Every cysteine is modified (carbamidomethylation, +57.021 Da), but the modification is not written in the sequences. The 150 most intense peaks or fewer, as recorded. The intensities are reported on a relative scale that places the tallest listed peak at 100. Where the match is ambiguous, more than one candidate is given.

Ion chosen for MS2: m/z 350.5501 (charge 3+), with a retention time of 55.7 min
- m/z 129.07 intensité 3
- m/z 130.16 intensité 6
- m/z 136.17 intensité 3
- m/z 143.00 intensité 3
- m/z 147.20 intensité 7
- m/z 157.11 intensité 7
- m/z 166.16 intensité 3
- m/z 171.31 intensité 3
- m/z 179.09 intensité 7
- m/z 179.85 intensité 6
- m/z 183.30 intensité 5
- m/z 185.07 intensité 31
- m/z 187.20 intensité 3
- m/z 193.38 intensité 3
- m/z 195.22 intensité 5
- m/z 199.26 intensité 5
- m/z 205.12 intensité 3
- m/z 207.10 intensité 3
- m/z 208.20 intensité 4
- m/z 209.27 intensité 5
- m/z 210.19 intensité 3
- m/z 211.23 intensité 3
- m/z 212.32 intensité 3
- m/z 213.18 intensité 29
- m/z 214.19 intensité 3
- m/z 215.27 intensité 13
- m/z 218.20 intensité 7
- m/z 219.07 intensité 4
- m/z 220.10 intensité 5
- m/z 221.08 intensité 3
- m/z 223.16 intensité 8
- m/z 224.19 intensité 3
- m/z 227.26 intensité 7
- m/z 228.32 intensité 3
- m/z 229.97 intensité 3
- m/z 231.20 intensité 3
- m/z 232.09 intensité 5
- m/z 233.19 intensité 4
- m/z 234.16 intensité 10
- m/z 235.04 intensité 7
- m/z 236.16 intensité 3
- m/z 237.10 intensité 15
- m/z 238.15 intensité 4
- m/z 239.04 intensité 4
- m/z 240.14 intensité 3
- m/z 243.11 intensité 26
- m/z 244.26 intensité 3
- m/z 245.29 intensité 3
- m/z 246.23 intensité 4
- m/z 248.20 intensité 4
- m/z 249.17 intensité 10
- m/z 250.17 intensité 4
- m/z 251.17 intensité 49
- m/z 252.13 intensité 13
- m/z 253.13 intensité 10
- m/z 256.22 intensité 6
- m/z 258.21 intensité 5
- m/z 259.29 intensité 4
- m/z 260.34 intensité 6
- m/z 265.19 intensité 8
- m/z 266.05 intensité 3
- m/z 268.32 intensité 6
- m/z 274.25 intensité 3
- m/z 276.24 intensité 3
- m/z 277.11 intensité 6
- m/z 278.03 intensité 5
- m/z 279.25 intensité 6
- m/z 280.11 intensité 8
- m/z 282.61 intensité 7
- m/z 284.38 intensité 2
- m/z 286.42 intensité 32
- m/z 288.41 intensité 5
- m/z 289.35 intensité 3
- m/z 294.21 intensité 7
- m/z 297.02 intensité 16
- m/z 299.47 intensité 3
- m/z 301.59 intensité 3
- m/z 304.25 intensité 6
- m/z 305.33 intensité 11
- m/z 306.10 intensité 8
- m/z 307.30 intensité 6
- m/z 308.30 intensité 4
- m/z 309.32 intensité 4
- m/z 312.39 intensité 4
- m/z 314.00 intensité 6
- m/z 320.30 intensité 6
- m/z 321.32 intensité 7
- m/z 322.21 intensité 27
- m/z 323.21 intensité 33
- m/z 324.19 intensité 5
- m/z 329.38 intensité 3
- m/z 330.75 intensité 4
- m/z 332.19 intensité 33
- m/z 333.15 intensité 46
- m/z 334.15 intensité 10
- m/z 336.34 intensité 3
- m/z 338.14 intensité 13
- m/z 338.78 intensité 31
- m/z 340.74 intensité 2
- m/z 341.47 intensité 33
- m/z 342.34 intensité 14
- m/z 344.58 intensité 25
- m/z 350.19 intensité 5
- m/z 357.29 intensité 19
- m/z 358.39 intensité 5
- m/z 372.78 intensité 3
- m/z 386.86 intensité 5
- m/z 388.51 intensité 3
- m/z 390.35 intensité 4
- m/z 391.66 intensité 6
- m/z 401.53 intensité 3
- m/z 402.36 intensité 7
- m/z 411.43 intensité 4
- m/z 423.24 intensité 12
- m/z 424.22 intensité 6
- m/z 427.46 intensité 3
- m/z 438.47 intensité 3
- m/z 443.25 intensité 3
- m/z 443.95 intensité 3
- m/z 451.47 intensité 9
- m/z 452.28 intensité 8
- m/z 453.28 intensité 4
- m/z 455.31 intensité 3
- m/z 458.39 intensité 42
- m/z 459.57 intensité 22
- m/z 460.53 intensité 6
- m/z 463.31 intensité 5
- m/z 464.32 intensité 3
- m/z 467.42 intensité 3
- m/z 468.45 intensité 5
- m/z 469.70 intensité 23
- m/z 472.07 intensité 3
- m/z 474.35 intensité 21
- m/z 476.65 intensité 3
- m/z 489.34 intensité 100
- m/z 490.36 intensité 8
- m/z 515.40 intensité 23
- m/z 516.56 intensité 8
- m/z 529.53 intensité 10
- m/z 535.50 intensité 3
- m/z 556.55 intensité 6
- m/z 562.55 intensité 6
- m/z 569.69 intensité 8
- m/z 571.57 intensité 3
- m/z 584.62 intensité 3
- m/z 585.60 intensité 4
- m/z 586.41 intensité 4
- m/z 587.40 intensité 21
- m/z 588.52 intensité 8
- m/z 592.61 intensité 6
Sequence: LHVLETPLK
ID confidence: 98%
PTMs: none
Chemical formula: C49H84N12O13
Mass error: +0.4 ppm
Intensity explained: 16%
Bond coverage: 4 of 8
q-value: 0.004
Measured neutral mass: 1048.628 Da
Fragment ions: 251.17 b2, 458.39 y4, 332.19 b3-H2O, 322.21 a3, 587.40 y5, 357.29 y3, 297.02 b5 2+, 588.52 y5 isotope, 358.39 y3 isotope

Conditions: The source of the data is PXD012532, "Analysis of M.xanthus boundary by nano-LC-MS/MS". Species of origin: Myxococcus xanthus DK 1622. Recorded for this sample: strain: DK1622; material: colony cells from interaction zone; medium: CTT agar (1.5%); pairing: wild type with wild type (non-boundary); genotype: wild type. Enzyme: trypsin. How were the spectra acquired? On LTQ Orbitrap Velos, using CID. The fragment scans are low resolution (about ±0.5 m/z).